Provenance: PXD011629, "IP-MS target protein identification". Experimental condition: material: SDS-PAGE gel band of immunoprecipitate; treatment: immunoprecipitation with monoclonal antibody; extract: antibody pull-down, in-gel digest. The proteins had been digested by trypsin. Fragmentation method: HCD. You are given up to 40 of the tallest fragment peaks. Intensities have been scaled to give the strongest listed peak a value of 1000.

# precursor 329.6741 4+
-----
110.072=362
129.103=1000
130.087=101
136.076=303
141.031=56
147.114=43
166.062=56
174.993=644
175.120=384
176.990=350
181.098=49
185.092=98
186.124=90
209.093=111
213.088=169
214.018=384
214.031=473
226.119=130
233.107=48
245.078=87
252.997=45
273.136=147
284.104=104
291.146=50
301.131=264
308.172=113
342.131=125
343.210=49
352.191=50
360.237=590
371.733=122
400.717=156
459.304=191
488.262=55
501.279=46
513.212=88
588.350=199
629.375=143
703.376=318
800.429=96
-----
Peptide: SKYHPDEVGKR (confidence 99%)
Elemental formula: C57H90N18O18 | Precursor mass error: -0.6 ppm | Intensity explained: 38% | Bond coverage: 6 of 10 | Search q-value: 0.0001 | Source protein: Serrate RNA effector molecule homolog (SRRT, Q9BXP5) | Location: 199-209 | Observed mass: 1314.667 Da | Residues whose order the peaks leave open: S1-H4, G9-K10
Peak assignments: 175.120 is y1 +R, 360.237 is y3 +GK, 459.304 is y4 +V, 588.350 is y5 +E, 703.376 is y6 +D, 352.191 is y6^2, 800.429 is y7 +P, 400.717 is y7^2, 343.210 is y3-NH3, 181.098 is b3-H2O^2, 342.131 is internal PDE, 513.212 is internal YHPD, 110.072 is Imm-H, 136.076 is Imm-Y